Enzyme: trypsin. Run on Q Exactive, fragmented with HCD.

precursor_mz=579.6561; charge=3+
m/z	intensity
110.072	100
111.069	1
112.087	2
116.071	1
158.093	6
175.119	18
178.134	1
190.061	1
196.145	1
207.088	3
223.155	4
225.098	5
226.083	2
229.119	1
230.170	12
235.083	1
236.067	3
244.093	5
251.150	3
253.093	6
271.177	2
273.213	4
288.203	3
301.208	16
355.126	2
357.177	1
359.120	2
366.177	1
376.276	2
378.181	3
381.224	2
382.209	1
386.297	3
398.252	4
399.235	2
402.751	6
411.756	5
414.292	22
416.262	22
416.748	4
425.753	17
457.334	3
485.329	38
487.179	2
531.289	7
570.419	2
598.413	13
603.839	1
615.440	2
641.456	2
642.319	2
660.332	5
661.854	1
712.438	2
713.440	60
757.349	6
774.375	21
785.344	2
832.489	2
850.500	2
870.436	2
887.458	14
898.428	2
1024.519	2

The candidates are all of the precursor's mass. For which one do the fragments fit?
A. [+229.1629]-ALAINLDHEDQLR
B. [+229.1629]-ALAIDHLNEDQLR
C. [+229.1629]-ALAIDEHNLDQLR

Answer: B

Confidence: confident
Annotated peaks:
110.072  imm H
112.087  imm R-NH3
158.093  y1-NH3+
175.119  y1+
223.155  internal HL-CO
225.098  internal DH-CO
226.083  internal NE-H2O
229.119  internal ID
230.170  whole tag
244.093  internal NE
251.150  internal HL
253.093  internal DH
271.177  y2-NH3+
273.213  a1+
288.203  y2+
301.208  b1+
357.177  internal LNE
359.120  internal NED
366.177  internal IDH
386.297  a2+
398.252  y3-H2O+
399.235  y3-NH3+
414.292  b2+
416.262  y3+
416.748  b6-H2O++
425.753  b6++
457.334  a3+
485.329  b3+
487.179  internal NEDQ
531.289  y4+
570.419  a4+
598.413  b4+
603.839  b9++
642.319  y5-H2O+
660.332  y5+
713.440  b5+
757.349  y6-NH3+
774.375  y6+
832.489  b6-H2O+
850.500  b6+
870.436  y7-NH3+
887.458  y7+
1024.519  y8+